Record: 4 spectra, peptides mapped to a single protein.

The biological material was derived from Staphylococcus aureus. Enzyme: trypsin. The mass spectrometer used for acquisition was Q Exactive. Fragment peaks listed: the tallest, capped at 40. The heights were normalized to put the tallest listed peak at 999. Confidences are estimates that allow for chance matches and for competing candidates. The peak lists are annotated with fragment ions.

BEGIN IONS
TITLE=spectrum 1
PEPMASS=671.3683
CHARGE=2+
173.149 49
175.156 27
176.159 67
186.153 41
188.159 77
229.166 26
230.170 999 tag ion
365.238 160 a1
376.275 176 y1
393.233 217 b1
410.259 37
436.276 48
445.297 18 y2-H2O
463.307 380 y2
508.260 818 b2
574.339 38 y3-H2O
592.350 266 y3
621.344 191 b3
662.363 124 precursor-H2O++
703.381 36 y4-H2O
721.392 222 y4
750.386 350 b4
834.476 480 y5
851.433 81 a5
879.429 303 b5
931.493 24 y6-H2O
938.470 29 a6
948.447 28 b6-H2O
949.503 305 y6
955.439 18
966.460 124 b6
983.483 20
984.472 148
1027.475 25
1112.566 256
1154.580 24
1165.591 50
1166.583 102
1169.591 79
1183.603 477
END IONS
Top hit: [TMT6plex]-YDLEESK[TMT6plex]
ID confidence: 99%
Other candidates: none

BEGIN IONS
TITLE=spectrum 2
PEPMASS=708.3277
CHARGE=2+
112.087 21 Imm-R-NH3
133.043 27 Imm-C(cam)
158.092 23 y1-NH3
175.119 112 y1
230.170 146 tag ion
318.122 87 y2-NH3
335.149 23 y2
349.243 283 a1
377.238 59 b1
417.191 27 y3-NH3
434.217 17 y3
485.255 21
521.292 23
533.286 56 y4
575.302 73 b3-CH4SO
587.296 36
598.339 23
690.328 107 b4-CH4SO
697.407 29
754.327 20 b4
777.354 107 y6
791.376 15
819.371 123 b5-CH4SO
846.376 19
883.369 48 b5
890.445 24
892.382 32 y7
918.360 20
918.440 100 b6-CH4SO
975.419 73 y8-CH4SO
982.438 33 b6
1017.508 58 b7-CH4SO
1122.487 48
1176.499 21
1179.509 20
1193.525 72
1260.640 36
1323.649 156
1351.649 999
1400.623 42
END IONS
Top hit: [TMT6plex]-FM[Oxidation]DDEVVC[Carbamidomethyl]R
ID confidence: 99%
Other candidates: none

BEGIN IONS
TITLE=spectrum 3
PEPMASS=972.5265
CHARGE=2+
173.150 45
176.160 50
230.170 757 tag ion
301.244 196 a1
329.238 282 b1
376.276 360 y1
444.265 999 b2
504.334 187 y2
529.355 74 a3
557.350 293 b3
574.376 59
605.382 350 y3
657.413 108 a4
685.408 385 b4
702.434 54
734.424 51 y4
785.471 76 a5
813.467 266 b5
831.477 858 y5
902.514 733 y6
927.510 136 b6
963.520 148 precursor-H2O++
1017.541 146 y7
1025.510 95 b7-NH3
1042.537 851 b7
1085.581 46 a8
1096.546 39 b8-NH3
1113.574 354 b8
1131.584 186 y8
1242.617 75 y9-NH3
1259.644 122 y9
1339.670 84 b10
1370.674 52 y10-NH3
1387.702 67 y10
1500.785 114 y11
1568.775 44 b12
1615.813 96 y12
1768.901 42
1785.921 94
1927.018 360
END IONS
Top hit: [TMT6plex]-VDLQQNDAPETQK[TMT6plex]
ID confidence: 99%
Other candidates: none

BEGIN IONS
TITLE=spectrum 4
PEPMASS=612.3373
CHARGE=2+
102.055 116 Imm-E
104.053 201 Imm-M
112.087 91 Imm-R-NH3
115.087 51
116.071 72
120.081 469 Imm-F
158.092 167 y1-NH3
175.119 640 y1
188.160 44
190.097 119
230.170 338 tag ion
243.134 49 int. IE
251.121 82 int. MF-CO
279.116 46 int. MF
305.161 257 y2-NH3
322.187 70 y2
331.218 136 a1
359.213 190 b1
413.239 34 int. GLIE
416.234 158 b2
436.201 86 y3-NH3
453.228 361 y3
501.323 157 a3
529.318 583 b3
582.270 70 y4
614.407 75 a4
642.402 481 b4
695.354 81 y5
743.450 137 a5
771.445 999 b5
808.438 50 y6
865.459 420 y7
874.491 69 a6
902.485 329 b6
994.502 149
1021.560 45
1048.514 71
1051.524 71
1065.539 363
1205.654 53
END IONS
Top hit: [TMT6plex]-EGLIEMFR
ID confidence: 99%
Other candidates: none

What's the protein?
DNA-directed RNA polymerase subunit beta (rpoB, Q932F8).

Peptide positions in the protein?
EGLIEMFR (43-50), YDLEESK (76-82), FMDDEVVCR (586-594), VDLQQNDAPETQK (1167-1179).

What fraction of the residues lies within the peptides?
Residues covered: 37; residues in the protein: 1183; coverage: 3%.